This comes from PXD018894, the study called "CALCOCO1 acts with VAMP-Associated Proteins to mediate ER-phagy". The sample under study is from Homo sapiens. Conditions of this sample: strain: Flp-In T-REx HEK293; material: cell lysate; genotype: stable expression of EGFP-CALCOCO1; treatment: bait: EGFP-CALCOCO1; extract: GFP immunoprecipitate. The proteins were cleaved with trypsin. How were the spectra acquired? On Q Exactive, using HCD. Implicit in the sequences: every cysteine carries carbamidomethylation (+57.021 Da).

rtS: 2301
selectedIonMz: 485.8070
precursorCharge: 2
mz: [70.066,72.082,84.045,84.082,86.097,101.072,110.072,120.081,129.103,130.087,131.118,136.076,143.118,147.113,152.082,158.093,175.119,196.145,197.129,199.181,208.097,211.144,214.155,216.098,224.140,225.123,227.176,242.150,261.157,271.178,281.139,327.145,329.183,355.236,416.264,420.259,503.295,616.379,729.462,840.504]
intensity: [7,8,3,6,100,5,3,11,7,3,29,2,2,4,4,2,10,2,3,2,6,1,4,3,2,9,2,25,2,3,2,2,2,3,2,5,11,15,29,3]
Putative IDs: {"LQLLSQIR": 0.99}
Mods: none | Elemental formula: C43H79N13O12 | Calculated monoisotopic mass: 969.5971 Da | Mass error: +2.4 ppm | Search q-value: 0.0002 | Protein match: Cysteine-rich protein 2-binding protein (KAT14, Q9H8E8) | Protein positions: 613-620 | Species: Homo sapiens
Fragment assignments: 86.097 immonium L/I, 729.462 y6+, 242.150 b2+, 616.379 y5+, 503.295 y4+, 175.119 y1+, 225.123 b2-NH3+, 420.259 y7-H2O++, 101.072 immonium Q, 214.155 a2+, 84.045 immonium Q-NH3, 840.504 y7-NH3+, 271.178 y2-NH3+, 216.098 SQ internal, 355.236 b3+, 199.181 LL-CO internal, 227.176 LL internal, 158.093 y1-NH3+, 416.264 y3+, 329.183 LSQ internal, 224.140 b2-H2O+